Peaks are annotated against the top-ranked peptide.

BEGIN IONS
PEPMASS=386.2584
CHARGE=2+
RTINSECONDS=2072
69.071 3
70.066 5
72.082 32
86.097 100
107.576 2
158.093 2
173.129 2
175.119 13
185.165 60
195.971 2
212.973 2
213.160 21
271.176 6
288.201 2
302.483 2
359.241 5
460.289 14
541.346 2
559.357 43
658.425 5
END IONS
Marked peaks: y1 +R (175.119) | y2 +L (288.201) | y3 +A (359.241) | y4 +T (460.289) | y5 +V (559.357) | y6 +V (658.425) | b2 +IV (213.160) | y1-NH3 (158.093) | y2-NH3 (271.176) | y5-H2O (541.346) | a2 (185.165) | immonium V (72.082) | immonium L/I (86.097)
Proposed sequence: IVVTALR [0.99]
Mods: none
Molecular formula: C35H66N10O9
Precursor mass error: +1.1 ppm
Share of listed intensity explained: 95%
Bonds covered: 6 of 6
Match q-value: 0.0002
Measured neutral mass: 770.502 Da
Residues whose order the peaks leave open: none

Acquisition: The biological material was derived from Microbacterium sp. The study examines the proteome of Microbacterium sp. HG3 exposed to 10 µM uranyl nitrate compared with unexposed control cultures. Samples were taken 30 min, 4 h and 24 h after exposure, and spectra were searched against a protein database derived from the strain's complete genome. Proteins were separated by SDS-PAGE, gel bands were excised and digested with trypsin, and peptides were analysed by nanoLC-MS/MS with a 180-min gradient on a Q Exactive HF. Sample details: strain: HG3. The proteins underwent trypsin digestion. Recorded on Q Exactive HF.